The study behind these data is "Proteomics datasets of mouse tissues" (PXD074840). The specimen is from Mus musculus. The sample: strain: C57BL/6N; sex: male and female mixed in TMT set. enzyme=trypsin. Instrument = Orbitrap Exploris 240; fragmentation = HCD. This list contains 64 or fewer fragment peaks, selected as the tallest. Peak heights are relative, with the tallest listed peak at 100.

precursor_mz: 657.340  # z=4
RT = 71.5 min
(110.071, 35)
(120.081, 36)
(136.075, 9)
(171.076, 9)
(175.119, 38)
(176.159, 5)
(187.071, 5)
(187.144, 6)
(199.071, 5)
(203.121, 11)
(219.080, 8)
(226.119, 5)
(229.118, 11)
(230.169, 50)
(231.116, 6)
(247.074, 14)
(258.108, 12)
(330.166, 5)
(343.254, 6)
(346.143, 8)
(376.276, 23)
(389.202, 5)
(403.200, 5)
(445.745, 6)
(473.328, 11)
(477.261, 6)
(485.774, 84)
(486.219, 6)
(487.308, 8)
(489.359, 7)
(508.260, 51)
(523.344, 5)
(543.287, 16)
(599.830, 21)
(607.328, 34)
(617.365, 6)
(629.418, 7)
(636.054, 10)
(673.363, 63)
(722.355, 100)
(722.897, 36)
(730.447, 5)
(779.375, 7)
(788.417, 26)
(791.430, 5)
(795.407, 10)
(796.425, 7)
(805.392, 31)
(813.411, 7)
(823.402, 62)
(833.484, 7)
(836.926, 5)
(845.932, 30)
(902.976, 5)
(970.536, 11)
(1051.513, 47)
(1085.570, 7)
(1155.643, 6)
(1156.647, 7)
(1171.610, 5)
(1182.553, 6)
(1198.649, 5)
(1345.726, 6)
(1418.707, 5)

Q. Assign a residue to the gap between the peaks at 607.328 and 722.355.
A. They sit 115.027 apart, and that matches aspartate (D) (residue mass 115.027).

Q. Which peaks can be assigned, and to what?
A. 110.071 = imm H | 120.081 = imm F | 136.075 = imm Y | 175.119 = y1 | 203.121 = internal MV-CO | 219.080 = internal DM-CO | 229.118 = internal LD | 230.169 = tag ion | 231.116 = internal MV | 247.074 = internal DM | 330.166 = internal DTL | 346.143 = internal DMV | 477.261 = y5-NH3 2+ | 485.774 = y5 2+ | 508.260 = b2 | 543.287 = y6 2+ | 599.830 = y7 2+ | 607.328 = b3 | 673.363 = y8 2+ | 722.355 = b4 | 722.897 = y9 2+ | 788.417 = y10 2+ | 795.407 = a5 | 796.425 = internal DHWK(+229.16) | 805.392 = b5-H2O | 823.402 = b5 | 833.484 = y4 | 836.926 = y11-H2O 2+ | 845.932 = y11 2+ | 970.536 = y5 | 1051.513 = b7 | 1085.570 = y6 | 1182.553 = b8 | 1198.649 = y7 | 1345.726 = y8

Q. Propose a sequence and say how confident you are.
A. (+229.16)-YDVDTLDMVFLDHWK(+229.16)DR
Match confidence: 99%